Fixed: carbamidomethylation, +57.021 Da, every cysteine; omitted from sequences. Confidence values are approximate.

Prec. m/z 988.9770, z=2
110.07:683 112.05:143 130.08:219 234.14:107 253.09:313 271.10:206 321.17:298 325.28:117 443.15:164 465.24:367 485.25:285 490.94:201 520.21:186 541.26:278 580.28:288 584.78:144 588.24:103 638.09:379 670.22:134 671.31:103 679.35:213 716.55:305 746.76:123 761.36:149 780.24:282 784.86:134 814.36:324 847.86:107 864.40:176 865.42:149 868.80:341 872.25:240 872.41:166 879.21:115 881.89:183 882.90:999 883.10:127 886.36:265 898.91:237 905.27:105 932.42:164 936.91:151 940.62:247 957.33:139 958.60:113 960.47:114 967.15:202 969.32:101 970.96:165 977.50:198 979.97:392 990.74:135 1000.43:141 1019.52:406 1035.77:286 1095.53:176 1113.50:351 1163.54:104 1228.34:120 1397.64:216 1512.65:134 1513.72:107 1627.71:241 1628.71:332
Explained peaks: 234.14 [y2] | 321.17 [y3] | 541.26 [y5] | 814.36 [y8] | 1000.43 [y10] | 1113.50 [y11] | 1397.64 [y14] | 1627.71 [y16] | 882.90 [y17^2] | 932.42 [y18^2] | 465.24 [b4] | 580.28 [b5] | 977.50 [b9] | 960.47 [b9-17] | 979.97 [precursor-18^2] | 110.07 [Imm-H] | 1628.71 [y16 M+1]
Proposed sequence: LVHDN(deam)GNIIADSGEGYSSK
Probability correct: 85%
Other candidates: n/a
Precursor error: +13.7 ppm; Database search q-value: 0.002; From protein: DUF1508 domain-containing protein (HFX_2916, I3R8M6); Protein positions: 19-37; Organism: Haloferax mediterranei; Precursor neutral mass: 1975.939 Da; Order not shown by the fragments: G6-I8, A10-D11, S12-E14, G15-Y16, S18-K19

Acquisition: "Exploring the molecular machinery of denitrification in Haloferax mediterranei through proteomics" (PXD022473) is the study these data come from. Organism of origin: Haloferax mediterranei ATCC 33500. Conditions of this sample: strain: R-4 (ATCC 33500); material: membrane fraction (detergent micelles); genotype: wild type; treatment: anaerobic with 50 mM nitrate (denitrifying); time: 6 days anaerobic incubation; medium: 20% salt water with 0.5% yeast extract; extract: Triton X-100 solubilised membrane proteins; method: reversed-phase peptide LC, positive ESI QTOF, Auto MS/MS. Proteins were proteolysed with trypsin. The method of fragmentation was CID.